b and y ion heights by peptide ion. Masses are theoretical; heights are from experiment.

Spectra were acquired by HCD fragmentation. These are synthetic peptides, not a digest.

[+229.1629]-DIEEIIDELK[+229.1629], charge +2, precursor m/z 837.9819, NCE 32
345.197 58 b(1)
376.276 59 y(1)
458.281 35 b(2)
489.360 47 y(2)
587.324 44 b(3)
618.402 100 y(3)
716.366 70 b(4)
733.429 51 y(4)
829.450 92 b(5)
846.513 58 y(5)
942.535 38 b(6)
959.597 35 y(6)
1057.562 90 b(7)
1088.640 31 y(7)
1186.604 38 b(8)
1217.683 31 y(8)
1299.688 22 b(9)
1330.767 23 y(9)

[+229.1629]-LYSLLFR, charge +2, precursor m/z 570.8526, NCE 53
175.119 100 y(1)
322.187 13 y(2)
343.254 91 b(1)
435.271 6 y(3)
506.318 78 b(2)
548.355 4 y(4)
593.350 88 b(3)
635.388 5 y(5)
706.434 9 b(4)
798.451 3 y(6)
819.518 1 b(5)

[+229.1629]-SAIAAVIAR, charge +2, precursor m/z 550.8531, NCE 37
175.119 50 y(1)
246.156 5 y(2)
317.202 14 b(1)
359.240 4 y(3)
388.239 18 b(2)
458.309 3 y(4)
501.323 20 b(3)
529.346 7 y(5)
572.361 41 b(4)
600.383 19 y(6)
643.398 100 b(5)
713.467 15 y(7)
742.466 88 b(6)
784.504 24 y(8)
855.550 20 b(7)
926.587 11 b(8)

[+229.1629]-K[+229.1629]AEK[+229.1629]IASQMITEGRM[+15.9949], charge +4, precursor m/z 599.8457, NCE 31
166.053 27 y(1)
294.218 9 b(1)(2+)
305.137 6 y(5)(2+)
329.736 2 b(2)(2+)
379.176 16 y(3)
382.260 9 b(4)(3+)
394.258 9 b(3)(2+)
419.955 15 b(5)(3+)
427.199 2 y(7)(2+)
443.634 21 b(6)(3+)
472.645 17 b(7)(3+)
508.218 4 y(4)
515.331 100 b(8)(3+)
559.011 72 b(9)(3+)
572.886 4 b(4)(2+)
596.706 44 b(10)(3+)
609.266 36 y(5)
630.388 21 b(11)(3+)
664.947 7 b(6)(2+)
673.402 15 b(12)(3+)
692.409 11 b(13)(3+)
708.463 11 b(7)(2+)
722.350 14 y(6)
744.443 19 b(14)(3+)
772.492 28 b(8)(2+)
838.013 20 b(9)(2+)
853.391 7 y(7)
894.555 5 b(10)(2+)

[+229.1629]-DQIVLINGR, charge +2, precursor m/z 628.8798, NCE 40
175.119 81 y(1)
232.140 21 y(2)
345.197 91 b(1)
346.183 19 y(3)
459.267 16 y(4)
473.256 84 b(2)
572.352 21 y(5)
586.340 98 b(3)
671.420 26 y(6)
685.408 100 b(4)
784.504 14 y(7)
798.492 58 b(5)
911.576 7 b(6)
912.562 51 y(8)
1025.619 2 b(7)

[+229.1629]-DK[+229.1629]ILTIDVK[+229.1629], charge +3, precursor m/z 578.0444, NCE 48
345.197 94 b(1)
351.731 93 b(2)(2+)
352.231 21 y(4)(2+)
376.276 81 y(1)
408.273 59 b(3)(2+)
464.815 45 b(4)(2+)
475.344 100 y(2)
515.339 23 b(5)(2+)
515.839 9 y(7)(2+)
571.881 5 b(6)(2+)
590.371 35 y(3)
629.395 35 b(7)(2+)
694.468 3 y(8)(2+)
702.455 16 b(2)
703.455 16 y(4)
804.503 14 y(5)
815.539 10 b(3)
917.587 9 y(6)
928.623 6 b(4)
1029.671 3 b(5)
1030.671 4 y(7)
1257.782 2 b(7)

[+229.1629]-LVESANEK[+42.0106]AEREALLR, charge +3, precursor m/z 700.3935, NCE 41
175.119 100 y(1)
288.203 11 y(2)
343.254 45 b(1)
379.238 8 y(6)(2+)
401.287 5 y(3)
442.323 25 b(2)
472.324 19 y(4)
479.277 1 y(8)(2+)
564.330 6 y(9)(2+)
571.365 25 b(3)
601.367 14 y(5)
607.335 1 b(9)(2+)
658.397 17 b(4)
729.434 11 b(5)
764.908 2 y(13)(2+)
814.428 3 b(12)(2+)
829.429 2 y(14)(2+)
843.477 7 b(6)
849.947 2 b(13)(2+)
963.031 1 b(15)(2+)
972.520 24 b(7)

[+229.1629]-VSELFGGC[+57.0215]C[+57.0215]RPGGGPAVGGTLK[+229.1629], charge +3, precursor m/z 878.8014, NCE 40
329.239 66 b(1)
376.276 75 y(1)
416.271 36 b(2)
489.360 23 y(2)
545.313 100 b(3)
590.407 10 y(3)
620.367 3 y(12)(2+)
647.429 15 y(4)
658.397 61 b(4)
698.339 5 b(10)(2+)
704.450 58 y(5)
778.432 3 y(14)(2+)
803.519 17 y(6)
805.466 32 b(5)
832.398 3 b(14)(2+)
862.487 20 b(6)
874.556 5 y(7)
886.958 5 y(16)(2+)
915.469 9 y(17)(2+)
916.443 7 b(16)(2+)
919.509 16 b(7)
965.977 4 b(17)(2+)
971.609 14 y(8)
989.003 6 y(18)(2+)
1022.998 4 b(19)(2+)
1028.630 6 y(9)
1045.546 7 y(19)(2+)
1073.522 5 b(20)(2+)
1079.539 8 b(8)
1085.652 9 y(10)
1142.673 6 y(11)
1153.583 12 y(21)(2+)
1829.931 5 y(17)

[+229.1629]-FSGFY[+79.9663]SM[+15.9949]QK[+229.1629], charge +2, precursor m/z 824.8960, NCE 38
376.276 100 y(1)
377.239 89 b(1)
464.271 49 b(2)
504.334 34 y(2)
521.292 26 b(3)
668.361 32 b(4)
738.402 10 y(4)
911.390 17 b(5)
981.431 5 y(5)
998.422 12 b(6)
1272.553 4 y(8)

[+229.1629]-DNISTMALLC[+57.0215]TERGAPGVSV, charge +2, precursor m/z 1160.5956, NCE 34
205.118 9 y(2)
345.197 87 b(1)
458.261 66 y(5)
459.240 100 b(2)
529.298 10 y(6)
572.324 59 b(3)
659.356 47 b(4)
742.421 40 y(8)
760.404 39 b(5)
867.939 19 b(13)(2+)
871.463 8 y(9)
891.444 39 b(6)
896.450 11 b(14)(2+)
931.969 33 b(15)(2+)
962.481 65 b(7)
972.511 16 y(10)
1009.006 43 b(17)(2+)
1058.540 33 b(18)(2+)
1075.566 50 b(8)
1102.056 26 b(19)(2+)
1132.542 40 y(11)
1188.650 32 b(9)
1245.626 34 y(12)
1348.680 10 b(10)
1358.710 28 y(13)
1429.747 40 y(14)
1560.787 17 y(15)
1578.771 8 b(12)
1661.835 12 y(16)
1748.867 36 y(17)
1862.930 8 b(15)
1975.994 10 y(19)